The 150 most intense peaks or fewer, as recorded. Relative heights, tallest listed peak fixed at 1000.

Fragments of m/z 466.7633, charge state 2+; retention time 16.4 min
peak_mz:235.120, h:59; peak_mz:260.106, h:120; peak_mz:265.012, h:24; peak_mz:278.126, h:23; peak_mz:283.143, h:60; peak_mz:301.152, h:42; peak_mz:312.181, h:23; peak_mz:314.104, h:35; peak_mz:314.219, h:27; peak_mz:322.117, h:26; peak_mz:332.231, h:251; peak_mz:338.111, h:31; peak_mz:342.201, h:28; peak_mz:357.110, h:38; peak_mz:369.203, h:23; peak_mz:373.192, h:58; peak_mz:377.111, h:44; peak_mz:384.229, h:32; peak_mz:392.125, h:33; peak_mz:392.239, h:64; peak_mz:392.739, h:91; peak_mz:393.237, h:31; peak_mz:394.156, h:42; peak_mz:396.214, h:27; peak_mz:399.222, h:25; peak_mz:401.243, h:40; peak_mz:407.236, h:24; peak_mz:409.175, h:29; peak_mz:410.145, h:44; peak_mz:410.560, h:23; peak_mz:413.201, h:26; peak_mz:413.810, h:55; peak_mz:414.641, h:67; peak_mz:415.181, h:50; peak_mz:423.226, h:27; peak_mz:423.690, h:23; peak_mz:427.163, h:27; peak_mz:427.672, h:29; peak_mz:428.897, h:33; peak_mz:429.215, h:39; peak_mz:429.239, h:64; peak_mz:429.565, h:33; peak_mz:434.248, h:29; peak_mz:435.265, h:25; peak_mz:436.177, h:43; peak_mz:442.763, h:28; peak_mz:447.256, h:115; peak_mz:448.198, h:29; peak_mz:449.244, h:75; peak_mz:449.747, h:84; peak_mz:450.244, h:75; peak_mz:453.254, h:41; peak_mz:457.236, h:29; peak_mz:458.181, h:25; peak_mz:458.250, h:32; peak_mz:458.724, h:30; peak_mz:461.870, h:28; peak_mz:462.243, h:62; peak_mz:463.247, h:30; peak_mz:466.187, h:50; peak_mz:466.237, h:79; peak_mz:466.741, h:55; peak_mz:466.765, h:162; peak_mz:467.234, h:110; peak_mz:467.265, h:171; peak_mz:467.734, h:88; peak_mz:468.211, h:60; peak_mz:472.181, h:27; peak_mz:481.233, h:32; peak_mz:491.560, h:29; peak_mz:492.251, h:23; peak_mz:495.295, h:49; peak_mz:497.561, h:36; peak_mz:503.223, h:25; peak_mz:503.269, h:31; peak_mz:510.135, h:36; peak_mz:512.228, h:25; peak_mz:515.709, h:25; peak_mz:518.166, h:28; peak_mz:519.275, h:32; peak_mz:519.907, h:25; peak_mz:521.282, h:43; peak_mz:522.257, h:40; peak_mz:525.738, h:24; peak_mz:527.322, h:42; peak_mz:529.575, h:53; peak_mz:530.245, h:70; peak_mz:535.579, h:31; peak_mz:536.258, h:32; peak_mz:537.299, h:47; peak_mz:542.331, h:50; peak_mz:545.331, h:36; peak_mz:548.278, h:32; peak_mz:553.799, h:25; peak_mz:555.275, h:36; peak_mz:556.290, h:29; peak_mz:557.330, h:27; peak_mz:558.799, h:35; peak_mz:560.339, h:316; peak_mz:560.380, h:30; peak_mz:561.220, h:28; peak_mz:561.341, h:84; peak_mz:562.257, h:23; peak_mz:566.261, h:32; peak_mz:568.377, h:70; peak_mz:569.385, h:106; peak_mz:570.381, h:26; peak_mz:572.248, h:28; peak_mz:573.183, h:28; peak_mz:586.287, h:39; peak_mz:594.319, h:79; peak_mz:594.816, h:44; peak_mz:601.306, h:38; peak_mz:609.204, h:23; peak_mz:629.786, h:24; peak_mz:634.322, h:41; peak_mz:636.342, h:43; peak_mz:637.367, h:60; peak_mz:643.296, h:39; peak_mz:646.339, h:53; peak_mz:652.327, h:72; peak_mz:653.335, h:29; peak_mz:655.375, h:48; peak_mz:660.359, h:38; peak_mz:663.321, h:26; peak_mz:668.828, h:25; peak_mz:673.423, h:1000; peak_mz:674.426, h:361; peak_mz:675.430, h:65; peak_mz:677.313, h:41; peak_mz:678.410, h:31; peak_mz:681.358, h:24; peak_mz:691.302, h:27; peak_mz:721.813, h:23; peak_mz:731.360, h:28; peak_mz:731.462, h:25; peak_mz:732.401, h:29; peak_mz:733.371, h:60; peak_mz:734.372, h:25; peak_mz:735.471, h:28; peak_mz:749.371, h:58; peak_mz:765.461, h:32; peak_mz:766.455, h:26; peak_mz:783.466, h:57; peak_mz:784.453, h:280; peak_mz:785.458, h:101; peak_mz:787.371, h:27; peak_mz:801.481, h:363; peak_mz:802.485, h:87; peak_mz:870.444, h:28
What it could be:
1. MQLLDGKK: 0.98
Elemental formula: C40H73N11O12S
Precursor error: -4.3 ppm
Observed mass: 931.512 Da
Order taken from the database: G6-K8
Annotation: y3 332.231; y4 447.256; y5 560.339; y6 673.423; y7 801.481; y7++ 401.243; b2 260.106; b3 373.192; b5 601.306; y3-H2O 314.219; y4-H2O 429.239; y5-H2O 542.331; y7-H2O 783.466; y7-NH3 784.453; y7-H2O++ 392.239; y7-NH3++ 392.739; p-NH3++ 458.250; p++ 466.765; internal-DGK 301.152; internal-LLD 342.201; internal-LLDG 399.222; y7-NH3++ iso1 393.237; p++ iso1 467.265; y5 iso1 561.341; y6 iso1 674.426; y6 iso2 675.430; y7-NH3 iso1 785.458; y7 iso1 802.485

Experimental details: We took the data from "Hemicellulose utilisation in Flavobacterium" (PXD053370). This one is from Flavobacterium sp. F52. Sample details: material: whole cells; medium: minimal A medium with glucose. The sample was digested using trypsin. Data were collected on Orbitrap Fusion.